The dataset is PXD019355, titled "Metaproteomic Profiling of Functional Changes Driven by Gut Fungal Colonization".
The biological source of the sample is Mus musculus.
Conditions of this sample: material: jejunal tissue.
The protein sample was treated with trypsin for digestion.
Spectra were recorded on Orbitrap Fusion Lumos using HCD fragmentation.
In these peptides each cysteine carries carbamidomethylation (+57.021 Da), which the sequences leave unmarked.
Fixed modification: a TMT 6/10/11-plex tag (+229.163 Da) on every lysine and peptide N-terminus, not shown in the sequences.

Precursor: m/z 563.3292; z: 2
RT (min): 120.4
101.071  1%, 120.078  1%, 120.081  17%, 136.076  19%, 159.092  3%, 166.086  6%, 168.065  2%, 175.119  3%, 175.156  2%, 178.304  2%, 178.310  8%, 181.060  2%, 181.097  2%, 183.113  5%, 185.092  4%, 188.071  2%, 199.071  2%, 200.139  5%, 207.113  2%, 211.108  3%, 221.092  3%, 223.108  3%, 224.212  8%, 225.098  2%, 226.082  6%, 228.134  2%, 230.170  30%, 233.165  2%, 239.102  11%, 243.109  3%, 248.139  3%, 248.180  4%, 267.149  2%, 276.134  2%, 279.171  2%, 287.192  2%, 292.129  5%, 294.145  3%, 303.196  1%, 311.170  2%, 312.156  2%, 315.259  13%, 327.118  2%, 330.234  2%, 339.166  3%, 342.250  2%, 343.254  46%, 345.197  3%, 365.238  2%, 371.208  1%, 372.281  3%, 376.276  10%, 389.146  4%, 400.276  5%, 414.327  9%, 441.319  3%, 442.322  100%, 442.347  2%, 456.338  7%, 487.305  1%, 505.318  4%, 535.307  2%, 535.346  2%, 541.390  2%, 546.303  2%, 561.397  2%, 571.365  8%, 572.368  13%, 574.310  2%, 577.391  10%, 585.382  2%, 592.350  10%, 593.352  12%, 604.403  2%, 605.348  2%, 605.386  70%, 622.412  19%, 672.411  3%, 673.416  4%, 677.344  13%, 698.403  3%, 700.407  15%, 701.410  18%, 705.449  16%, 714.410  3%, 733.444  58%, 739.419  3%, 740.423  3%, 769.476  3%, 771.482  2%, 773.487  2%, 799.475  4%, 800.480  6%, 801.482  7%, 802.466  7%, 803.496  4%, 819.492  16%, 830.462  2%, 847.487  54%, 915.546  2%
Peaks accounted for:
| m/z | ion |
|---|---|
| 166.09 | y1 +F |
| 279.17 | y2 +I |
| 343.25 | b1 +L |
| 442.32 | b2 +V |
| 605.39 | b3 +Y |
| 733.44 | b4 +Q |
| 847.49 | b5 +N |
| 830.46 | b5-NH3 |
| 315.26 | a1 |
| 414.33 | a2 |
| 577.39 | a3 |
| 705.45 | a4 |
| 819.49 | a5 |
| 200.14 | int(NI-CO) |
| 228.13 | int(NI) |
| 243.11 | int(QN) |
| 292.13 | int(YQ) |
| 101.07 | immonium Q |
| 120.08 | immonium F |
| 136.08 | immonium Y |
| 230.17 | cleaved tag |
Candidates, best first:
- LVYQNIF 0.98
Elemental formula: C52[13C]4H85N10[15N]O13
Precursor mass error: +0.5 ppm
Explained intensity: 59%
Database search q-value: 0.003
Neutral mass: 1124.644 Da
Cleavage: one end was not made by the enzyme